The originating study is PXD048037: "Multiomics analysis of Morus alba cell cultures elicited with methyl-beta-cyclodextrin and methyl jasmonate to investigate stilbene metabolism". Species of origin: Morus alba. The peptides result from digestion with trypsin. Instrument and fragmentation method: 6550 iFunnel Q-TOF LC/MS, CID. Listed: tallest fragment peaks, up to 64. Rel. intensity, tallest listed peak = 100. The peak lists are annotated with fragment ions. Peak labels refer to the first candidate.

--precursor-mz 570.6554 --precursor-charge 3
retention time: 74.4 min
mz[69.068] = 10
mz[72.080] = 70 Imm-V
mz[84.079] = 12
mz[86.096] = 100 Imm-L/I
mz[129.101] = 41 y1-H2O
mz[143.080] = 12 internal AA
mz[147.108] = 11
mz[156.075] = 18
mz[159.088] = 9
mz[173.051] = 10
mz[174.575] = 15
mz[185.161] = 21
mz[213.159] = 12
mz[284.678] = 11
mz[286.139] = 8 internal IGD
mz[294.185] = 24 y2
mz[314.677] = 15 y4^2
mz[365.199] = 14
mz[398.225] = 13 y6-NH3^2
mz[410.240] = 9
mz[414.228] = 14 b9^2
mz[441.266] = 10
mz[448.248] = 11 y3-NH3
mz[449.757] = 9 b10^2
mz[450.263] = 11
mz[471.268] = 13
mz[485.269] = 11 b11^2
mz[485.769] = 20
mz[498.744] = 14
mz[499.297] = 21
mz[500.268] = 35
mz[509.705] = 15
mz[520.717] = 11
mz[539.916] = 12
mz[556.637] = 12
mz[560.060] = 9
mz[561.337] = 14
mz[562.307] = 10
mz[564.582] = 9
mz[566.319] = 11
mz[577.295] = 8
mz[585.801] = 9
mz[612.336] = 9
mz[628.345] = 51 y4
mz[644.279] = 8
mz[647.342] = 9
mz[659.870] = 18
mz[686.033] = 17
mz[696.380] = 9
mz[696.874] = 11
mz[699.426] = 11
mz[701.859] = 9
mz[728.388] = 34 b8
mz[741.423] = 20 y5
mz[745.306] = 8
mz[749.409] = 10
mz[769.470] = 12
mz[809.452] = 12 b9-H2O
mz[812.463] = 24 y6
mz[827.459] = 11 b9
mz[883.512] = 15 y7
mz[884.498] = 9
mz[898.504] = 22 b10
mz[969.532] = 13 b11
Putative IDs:
* KGGLSIGDVAAIYK(carb)FK	possible, 40%